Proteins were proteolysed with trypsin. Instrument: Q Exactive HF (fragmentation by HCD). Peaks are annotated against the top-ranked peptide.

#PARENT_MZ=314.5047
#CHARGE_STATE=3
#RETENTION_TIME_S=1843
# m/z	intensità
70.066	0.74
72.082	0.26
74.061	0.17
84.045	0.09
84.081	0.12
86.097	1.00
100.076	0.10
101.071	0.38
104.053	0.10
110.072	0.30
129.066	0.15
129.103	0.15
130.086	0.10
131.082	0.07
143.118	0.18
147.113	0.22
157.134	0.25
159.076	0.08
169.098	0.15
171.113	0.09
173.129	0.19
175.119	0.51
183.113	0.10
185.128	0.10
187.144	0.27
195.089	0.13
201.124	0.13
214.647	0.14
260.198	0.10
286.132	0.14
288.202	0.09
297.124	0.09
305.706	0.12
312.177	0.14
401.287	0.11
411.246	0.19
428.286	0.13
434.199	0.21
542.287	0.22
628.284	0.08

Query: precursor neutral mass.
A neutral mass of 940.492 Da follows from (m/z − 1.00728) × 3.

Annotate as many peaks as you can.
86.10  imm L/I
175.12  y1
101.07  a2
110.07  imm H
72.08  imm V
542.29  y4
411.25  y3
143.12  int(GL-CO)
74.06  imm T
129.07  b2
312.18  y2
104.05  imm M
171.11  int(GL)
159.08  int(TG)
131.08  int(TG-CO)

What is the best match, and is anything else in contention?
1. GATGLMVHR (prob. 99%)

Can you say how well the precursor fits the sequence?
The theoretical m/z is 314.5044, which gives an error of +1.1 ppm.

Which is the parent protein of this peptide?
Probable NADH dehydrogenase [ubiquinone] flavoprotein 2, mitochondrial (nduv-2, Q20719, Caenorhabditis elegans), residues 23 to 31.

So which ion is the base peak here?
Peak m/z 86.097 -> imm L/I: the immonium ion of leucine or isoleucine.